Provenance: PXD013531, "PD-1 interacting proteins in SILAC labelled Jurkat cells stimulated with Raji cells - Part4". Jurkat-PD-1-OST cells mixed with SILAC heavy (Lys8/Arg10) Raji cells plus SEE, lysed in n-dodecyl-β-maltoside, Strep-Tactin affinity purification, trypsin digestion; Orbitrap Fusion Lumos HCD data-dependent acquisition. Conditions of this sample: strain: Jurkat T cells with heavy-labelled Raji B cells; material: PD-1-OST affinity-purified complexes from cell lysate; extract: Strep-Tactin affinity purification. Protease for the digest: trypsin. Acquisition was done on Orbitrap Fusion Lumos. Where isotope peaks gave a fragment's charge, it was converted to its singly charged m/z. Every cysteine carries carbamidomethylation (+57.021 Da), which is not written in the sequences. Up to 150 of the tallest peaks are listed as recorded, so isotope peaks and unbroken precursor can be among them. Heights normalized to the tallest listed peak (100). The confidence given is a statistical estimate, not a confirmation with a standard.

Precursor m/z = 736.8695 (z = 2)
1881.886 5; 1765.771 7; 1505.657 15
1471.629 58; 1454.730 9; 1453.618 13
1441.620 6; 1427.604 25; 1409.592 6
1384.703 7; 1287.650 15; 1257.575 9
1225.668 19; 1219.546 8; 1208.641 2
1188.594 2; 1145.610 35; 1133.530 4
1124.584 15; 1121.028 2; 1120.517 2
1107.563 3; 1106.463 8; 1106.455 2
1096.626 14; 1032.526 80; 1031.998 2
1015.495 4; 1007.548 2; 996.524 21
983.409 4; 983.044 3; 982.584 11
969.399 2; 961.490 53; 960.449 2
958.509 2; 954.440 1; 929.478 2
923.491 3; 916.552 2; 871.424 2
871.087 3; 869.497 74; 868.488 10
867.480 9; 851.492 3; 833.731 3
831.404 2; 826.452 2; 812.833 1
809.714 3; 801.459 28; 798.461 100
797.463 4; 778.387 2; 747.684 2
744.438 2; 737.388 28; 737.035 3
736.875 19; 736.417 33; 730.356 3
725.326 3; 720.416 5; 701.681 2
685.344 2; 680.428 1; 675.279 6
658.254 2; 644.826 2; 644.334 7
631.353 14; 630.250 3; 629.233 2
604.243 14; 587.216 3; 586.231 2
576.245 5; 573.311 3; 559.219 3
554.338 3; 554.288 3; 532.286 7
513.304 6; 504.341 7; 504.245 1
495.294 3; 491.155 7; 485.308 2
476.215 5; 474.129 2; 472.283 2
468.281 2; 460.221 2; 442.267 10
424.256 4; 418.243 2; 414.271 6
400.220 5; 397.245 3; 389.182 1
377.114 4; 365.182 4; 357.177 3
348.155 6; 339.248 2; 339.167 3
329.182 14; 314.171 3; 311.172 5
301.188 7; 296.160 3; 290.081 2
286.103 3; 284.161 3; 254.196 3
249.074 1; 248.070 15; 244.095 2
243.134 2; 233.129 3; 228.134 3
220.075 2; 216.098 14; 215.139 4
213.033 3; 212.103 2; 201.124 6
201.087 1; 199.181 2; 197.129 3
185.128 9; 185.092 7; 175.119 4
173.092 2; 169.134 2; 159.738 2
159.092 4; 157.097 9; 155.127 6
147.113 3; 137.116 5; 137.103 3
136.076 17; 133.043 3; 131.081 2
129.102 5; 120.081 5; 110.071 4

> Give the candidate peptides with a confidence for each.
SCENLAPFNTALK[+8.0142]
Confidence: very high

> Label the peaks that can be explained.
ion	m/z
F immonium	120.081
C(cam) immonium	133.043
y1-H2O	137.116
y1	155.127
a2	220.075
b2	248.070
b2 M+1	249.074
int. ENL-H2O	339.167
y3	339.248
int. ENL	357.177
b3	377.114
int. NTAL	400.220
int. PFNT	460.221
b4-NH3	474.129
b4	491.155
y5	554.338
a5	576.245
b5-H2O	586.231
b5-NH3	587.216
b5	604.243
b6-NH3	658.254
b6	675.279
prec++	736.875
y7	798.461
y8-H2O	851.492
y8	869.497
y9	982.584
y10	1096.626
y11-NH3	1208.641
y11	1225.668

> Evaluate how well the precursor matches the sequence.
m/z (calc) = 736.8683; error = +1.6 ppm.